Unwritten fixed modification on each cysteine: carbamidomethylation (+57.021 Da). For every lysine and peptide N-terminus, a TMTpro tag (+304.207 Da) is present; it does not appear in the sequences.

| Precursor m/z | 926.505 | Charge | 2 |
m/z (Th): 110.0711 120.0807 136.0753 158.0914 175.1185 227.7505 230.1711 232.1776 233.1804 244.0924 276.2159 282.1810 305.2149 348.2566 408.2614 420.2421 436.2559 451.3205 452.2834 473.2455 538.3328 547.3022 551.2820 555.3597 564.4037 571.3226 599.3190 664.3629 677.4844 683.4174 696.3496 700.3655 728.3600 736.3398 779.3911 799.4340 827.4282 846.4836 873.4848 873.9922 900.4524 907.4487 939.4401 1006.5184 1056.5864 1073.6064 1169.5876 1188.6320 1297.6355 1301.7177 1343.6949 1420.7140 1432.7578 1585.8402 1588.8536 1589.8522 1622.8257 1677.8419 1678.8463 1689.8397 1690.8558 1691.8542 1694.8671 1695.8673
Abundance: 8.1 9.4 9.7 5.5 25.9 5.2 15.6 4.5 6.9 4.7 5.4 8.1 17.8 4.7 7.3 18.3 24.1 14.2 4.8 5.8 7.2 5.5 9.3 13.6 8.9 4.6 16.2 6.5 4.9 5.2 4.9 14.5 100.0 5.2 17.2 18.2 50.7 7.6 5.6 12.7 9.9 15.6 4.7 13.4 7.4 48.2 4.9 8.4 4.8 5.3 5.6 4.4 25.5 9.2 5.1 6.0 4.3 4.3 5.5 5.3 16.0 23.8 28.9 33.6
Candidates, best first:
  DMLDQVYQPLAVR (0.99)
Mods: only the fixed ones | Theoretical neutral mass: 1850.9885 Da | Share of listed intensity explained: 35% | Bond coverage: 9 of 12 | Source protein: Transport and Golgi organization protein 6 homolog (TANGO6, Q9C0B7) | Location: 261-273 | Measured neutral mass: 1850.995 Da
Identified fragments: 136.08 -> immonium Y, 158.09 -> y(1)-NH3+, 175.12 -> y(1)+, 282.18 -> int PLA, 305.21 -> intact tag, 420.24 -> b(1)+, 538.33 -> y(5)-NH3+, 551.28 -> b(2)+, 555.36 -> y(5)+, 664.36 -> b(3)+, 683.42 -> y(6)+, 779.39 -> b(4)+, 846.48 -> y(7)+, 907.45 -> b(5)+, 1006.52 -> b(6)+, 1056.59 -> y(9)-NH3+, 1073.61 -> y(9)+, 1169.59 -> b(7)+, 1188.63 -> y(10)+, 1297.64 -> b(8)+, 1301.72 -> y(11)+, 1432.76 -> y(12)+

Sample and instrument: Species sampled: Homo sapiens. Sample details: material: cells. The protease here was trypsin. Fragmentation method: HCD.